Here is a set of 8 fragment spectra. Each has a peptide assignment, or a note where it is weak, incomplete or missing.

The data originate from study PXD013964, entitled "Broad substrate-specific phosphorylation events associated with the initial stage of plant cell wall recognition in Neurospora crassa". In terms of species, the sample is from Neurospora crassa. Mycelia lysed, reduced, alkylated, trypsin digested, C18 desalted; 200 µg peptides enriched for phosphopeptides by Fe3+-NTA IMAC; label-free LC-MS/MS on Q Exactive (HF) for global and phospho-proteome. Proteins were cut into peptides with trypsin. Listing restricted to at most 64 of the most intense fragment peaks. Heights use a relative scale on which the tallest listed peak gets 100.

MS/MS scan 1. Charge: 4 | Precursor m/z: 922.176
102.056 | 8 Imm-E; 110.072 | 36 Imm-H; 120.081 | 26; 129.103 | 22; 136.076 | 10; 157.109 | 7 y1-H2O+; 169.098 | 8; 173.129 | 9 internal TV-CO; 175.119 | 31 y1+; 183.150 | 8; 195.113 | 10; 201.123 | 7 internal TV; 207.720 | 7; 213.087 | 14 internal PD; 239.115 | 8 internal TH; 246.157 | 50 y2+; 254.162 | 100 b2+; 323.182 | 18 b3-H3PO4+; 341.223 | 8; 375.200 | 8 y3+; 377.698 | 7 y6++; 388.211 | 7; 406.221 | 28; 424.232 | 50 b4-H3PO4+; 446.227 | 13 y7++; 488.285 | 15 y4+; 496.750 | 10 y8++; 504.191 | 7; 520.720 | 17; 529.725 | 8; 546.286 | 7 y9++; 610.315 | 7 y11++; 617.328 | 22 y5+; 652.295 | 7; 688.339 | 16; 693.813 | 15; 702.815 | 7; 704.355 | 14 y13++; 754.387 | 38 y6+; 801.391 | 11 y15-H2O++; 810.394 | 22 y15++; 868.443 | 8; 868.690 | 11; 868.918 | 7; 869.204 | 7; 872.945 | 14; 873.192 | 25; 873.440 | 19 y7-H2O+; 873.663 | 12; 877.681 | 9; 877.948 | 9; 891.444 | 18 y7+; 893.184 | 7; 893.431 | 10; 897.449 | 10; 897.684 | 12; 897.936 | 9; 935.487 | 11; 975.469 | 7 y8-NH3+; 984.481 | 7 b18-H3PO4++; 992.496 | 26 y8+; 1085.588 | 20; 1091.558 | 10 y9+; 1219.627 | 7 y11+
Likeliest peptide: RPS[Phospho]TPGGRPIPMTVVEET[Phospho]PDSTGAVTHHEIEAR via the M+1 peak (0.40); else RPS[Phospho]TPGGRPIPMT[Phospho]VVEETPDSTGAVTHHEIEAR via the M+1 peak (0.20); else RPST[Phospho]PGGRPIPMTVVEET[Phospho]PDSTGAVTHHEIEAR via the M+1 peak (0.15); else RPST[Phospho]PGGRPIPMT[Phospho]VVEETPDSTGAVTHHEIEAR via the M+1 peak (0.10)
From protein: Uncharacterized protein (NCU02809, Q7SEK5); Position in protein: 101-133

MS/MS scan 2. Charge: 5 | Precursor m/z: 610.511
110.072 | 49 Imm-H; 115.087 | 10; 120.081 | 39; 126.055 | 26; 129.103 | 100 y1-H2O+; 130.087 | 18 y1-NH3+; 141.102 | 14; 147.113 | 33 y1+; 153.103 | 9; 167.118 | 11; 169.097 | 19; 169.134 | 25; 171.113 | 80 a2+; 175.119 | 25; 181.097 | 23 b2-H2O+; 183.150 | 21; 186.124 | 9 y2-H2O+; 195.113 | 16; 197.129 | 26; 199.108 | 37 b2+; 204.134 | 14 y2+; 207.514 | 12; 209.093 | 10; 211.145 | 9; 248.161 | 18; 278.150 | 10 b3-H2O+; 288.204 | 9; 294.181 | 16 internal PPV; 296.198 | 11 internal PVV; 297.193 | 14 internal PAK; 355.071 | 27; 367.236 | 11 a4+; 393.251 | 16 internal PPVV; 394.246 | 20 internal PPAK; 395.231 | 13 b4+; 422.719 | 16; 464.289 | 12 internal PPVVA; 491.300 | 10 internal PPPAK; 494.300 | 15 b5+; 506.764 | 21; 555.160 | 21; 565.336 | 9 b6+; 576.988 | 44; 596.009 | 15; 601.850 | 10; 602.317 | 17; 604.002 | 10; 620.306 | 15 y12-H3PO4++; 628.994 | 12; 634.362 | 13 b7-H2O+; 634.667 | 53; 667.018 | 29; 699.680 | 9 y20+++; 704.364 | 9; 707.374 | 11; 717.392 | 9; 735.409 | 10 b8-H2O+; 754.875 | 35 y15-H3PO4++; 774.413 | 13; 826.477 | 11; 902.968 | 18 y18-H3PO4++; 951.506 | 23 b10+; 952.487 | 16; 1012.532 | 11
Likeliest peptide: TPPVVASTPTPPPAKPTAPS[Phospho]HGRTESTTGK via the M+1 peak (0.45); else TPPVVASTPTPPPAKPTAPSHGRTES[Phospho]TTGK via the M+1 peak (0.20); else TPPVVASTPTPPPAKPTAPSHGRT[Phospho]ESTTGK via the M+1 peak (0.10); else TPPVVASTPTPPPAKPTAPSHGRTEST[Phospho]TGK via the M+1 peak (0.10)
From protein: MIF4G domain-containing protein (NCU07868, U9WGE0); Position in protein: 585-614

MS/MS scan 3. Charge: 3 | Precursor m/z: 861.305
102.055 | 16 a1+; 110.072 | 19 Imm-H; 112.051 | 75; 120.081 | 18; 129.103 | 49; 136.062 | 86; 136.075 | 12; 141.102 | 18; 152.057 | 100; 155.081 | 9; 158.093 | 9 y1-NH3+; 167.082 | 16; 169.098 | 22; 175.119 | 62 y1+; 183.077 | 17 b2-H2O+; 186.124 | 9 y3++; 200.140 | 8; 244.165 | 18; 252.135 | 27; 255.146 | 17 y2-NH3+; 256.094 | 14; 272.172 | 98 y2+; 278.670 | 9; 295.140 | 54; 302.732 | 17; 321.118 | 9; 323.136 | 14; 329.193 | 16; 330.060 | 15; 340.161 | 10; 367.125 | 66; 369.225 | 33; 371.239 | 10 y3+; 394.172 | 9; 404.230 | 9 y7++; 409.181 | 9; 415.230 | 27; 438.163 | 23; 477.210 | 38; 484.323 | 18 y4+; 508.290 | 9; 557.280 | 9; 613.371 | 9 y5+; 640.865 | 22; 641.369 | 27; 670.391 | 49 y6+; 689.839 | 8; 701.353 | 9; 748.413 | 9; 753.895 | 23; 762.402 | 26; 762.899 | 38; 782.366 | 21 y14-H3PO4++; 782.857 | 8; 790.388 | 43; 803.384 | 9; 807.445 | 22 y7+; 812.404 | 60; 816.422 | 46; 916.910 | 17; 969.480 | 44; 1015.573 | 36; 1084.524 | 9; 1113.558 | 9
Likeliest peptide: EAS[Phospho]DAAT[Phospho]DDET[Phospho]DDQAHGELVPR (0.75)

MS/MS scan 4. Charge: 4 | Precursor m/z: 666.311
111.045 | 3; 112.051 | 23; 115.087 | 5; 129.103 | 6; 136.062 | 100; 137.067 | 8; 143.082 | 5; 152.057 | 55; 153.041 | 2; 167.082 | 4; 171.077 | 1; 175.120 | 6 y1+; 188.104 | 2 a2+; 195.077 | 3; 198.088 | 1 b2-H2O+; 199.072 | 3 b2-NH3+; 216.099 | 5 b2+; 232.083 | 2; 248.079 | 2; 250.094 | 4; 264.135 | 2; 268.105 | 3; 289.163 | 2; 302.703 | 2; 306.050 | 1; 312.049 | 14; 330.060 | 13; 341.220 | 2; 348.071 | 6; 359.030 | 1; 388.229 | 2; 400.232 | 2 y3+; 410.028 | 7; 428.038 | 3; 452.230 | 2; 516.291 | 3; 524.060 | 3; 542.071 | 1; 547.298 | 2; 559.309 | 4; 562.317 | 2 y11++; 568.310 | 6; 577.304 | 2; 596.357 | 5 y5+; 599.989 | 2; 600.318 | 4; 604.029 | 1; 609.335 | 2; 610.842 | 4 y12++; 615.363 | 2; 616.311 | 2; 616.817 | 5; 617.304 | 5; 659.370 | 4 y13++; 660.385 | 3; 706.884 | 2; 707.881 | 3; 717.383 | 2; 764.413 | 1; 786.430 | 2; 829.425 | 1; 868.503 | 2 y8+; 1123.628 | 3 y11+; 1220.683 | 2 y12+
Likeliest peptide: NTT[Phospho]PGNRSTAPS[Phospho]PPPSAGSKPVPQR via the M+1 peak (0.60); else NTTPGNRS[Phospho]TAPS[Phospho]PPPSAGSKPVPQR via the M+1 peak (0.10); else NTT[Phospho]PGNRST[Phospho]APSPPPSAGSKPVPQR via the M+1 peak (0.05); else NTTPGNRST[Phospho]APS[Phospho]PPPSAGSKPVPQR via the M+1 peak (0.05)

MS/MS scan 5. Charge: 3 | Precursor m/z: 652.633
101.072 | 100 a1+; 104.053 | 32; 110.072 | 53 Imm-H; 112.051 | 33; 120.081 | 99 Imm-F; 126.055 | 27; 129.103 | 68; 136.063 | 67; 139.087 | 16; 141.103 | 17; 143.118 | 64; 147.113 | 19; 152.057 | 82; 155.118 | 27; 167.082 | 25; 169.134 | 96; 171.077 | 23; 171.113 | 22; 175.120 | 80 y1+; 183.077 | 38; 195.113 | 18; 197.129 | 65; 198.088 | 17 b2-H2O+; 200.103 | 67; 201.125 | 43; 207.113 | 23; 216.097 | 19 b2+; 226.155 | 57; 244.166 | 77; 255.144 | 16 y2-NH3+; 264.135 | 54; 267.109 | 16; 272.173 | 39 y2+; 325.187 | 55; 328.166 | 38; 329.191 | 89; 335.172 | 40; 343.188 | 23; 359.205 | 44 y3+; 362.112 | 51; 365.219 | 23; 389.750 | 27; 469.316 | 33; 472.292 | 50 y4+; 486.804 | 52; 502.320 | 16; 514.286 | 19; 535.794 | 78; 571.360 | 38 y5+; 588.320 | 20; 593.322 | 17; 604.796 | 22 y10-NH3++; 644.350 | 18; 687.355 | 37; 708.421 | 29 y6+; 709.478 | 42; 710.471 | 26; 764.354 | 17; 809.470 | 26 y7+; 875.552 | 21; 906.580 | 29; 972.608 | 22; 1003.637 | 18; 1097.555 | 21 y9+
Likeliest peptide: QSS[Phospho]LSFQC[Carbamidomethyl]QTHVLSPR via the M+1 peak (0.45); else QSSLS[Phospho]FQC[Carbamidomethyl]QTHVLSPR via the M+1 peak (0.40); else QS[Phospho]SLSFQC[Carbamidomethyl]QTHVLSPR via the M+1 peak (0.10)
From protein: LPXTG-domain-containing protein (NCU01289, Q7S7F8); Position in protein: 289-304

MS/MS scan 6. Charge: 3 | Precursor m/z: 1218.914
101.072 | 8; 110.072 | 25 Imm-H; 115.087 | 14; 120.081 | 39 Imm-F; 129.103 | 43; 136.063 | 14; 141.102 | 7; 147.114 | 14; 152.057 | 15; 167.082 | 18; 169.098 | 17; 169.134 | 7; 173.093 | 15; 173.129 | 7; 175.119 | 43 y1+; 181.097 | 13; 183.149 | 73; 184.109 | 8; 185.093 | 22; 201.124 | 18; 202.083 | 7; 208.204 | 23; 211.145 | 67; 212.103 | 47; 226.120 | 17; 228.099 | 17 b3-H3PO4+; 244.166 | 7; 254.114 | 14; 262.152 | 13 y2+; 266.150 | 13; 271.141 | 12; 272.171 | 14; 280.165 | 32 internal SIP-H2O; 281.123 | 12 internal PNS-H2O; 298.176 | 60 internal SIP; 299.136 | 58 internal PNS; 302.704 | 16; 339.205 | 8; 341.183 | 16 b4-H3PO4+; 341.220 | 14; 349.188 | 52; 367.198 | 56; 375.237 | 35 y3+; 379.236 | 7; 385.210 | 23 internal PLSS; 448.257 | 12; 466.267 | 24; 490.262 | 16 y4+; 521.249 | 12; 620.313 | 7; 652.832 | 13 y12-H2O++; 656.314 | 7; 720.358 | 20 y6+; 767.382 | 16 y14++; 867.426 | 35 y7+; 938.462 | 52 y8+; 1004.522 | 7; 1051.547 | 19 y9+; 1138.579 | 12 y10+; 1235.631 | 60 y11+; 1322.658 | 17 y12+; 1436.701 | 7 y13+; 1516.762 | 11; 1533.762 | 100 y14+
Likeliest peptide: SAS[Phospho]LTTMLDVHSNSIPLSSVPNSPSIAFTEDLSR via the M+1 peak (0.25); else SASLTT[Phospho]MLDVHSNSIPLSSVPNSPSIAFTEDLSR via the M+1 peak (0.20); else S[Phospho]ASLTTMLDVHSNSIPLSSVPNSPSIAFTEDLSR via the M+1 peak (0.15); else SASLTTMLDVHSNS[Phospho]IPLSSVPNSPSIAFTEDLSR via the M+1 peak (0.10)

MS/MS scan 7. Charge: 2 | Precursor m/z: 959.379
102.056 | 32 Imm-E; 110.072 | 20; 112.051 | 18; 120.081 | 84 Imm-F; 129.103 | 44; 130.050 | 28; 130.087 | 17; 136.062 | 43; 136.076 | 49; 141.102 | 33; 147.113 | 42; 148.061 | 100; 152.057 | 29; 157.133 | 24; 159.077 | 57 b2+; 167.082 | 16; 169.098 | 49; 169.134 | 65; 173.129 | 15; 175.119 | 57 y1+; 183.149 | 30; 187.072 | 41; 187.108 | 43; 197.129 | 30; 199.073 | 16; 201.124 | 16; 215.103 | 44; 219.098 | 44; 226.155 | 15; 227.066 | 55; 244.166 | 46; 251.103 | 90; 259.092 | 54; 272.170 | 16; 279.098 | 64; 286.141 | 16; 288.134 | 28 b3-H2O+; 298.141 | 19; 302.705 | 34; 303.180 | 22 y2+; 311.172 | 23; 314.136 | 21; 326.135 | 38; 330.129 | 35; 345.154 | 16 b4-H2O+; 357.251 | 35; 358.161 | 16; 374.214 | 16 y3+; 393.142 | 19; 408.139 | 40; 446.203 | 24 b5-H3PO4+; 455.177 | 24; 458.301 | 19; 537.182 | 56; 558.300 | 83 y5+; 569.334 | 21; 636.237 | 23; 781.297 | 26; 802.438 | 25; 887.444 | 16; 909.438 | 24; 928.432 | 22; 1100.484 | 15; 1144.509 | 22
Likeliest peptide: TGFGT[Phospho]LSEMS[Phospho]TSPSAQR via the M+1 peak (0.15); else TGFGTLS[Phospho]EMS[Phospho]TSPSAQR via the M+1 peak (0.10); else TGFGT[Phospho]LSEMSTS[Phospho]PSAQR via the M+1 peak (0.10); else TGFGTLS[Phospho]EMSTS[Phospho]PSAQR via the M+1 peak (0.10)

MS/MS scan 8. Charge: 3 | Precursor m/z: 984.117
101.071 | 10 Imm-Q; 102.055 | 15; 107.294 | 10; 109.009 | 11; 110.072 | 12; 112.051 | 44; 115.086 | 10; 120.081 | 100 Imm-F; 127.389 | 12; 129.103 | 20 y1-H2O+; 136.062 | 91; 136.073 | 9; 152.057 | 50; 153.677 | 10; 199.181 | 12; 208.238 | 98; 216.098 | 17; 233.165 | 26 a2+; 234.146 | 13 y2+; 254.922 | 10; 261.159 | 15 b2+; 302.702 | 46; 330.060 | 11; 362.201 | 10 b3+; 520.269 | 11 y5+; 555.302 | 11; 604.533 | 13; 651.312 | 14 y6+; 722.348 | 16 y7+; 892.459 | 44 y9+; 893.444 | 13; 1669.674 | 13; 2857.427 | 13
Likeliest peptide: LFTSGSFSSSQSQSQS[Phospho]AFIGLAMSQASK via the M+1 peak (0.30); else LFTSGSFSSSQSQS[Phospho]QSAFIGLAMSQASK via the M+1 peak (0.10); else LFTS[Phospho]GSFSSSQSQSQSAFIGLAMSQASK via the M+1 peak (0.10); else LFTSGS[Phospho]FSSSQSQSQSAFIGLAMSQASK via the M+1 peak (0.10)